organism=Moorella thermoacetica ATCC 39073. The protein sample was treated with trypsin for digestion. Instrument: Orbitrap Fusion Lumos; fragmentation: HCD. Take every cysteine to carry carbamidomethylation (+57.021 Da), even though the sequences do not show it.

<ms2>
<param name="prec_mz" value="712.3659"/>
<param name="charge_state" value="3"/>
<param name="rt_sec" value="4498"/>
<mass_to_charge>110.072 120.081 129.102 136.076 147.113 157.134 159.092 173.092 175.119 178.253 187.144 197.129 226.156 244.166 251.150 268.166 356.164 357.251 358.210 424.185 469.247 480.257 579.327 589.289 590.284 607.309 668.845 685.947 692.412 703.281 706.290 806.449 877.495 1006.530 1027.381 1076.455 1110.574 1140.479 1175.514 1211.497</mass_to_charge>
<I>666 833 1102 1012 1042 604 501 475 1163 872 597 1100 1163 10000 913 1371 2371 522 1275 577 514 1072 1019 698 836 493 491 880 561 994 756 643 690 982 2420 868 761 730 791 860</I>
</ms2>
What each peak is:
175.119 → y1 +R
480.257 → y4 +YAA
579.327 → y5 +V
692.412 → y6 +L
806.449 → y7 +N
877.495 → y8 +A
1006.530 → y9 +E
607.309 → b5
589.289 → b5-H2O
590.284 → b5-NH3
424.185 → int(PPND)
110.072 → imm H
136.076 → imm Y
Best candidate: QPHLMPPNDVEANLVYAAR 0.90
Theoretical neutral mass: 2134.0630 Da; Precursor error: +6.0 ppm; Backbone bonds with an ion: 8 of 18; Measured neutral mass: 2134.076 Da; Residues the ladder does not order: Q1-M5, P6-V10, Y16-A18